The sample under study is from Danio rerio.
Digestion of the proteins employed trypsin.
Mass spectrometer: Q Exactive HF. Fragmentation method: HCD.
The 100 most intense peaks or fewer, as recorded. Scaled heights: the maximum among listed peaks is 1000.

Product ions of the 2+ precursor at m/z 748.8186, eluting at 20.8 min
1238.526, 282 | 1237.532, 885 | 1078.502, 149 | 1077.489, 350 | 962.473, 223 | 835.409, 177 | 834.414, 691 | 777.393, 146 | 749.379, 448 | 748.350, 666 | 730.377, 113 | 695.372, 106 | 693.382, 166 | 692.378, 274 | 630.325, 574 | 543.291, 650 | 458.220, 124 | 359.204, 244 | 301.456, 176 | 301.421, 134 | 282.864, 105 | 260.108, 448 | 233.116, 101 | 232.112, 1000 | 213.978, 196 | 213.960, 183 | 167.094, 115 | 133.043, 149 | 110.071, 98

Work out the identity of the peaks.
359.204 y3, 543.291 y5, 630.325 y6, 777.393 y7, 834.414 y8, 962.473 y9, 1237.532 y11, 260.108 b2, 133.043 a1, 232.112 a2, 233.116 a2 isotope, 1238.526 y11 isotope

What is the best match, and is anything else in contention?
C[+57.0215]VC[+57.0215]DQGFSPSPSR
Certainty: confident, 99%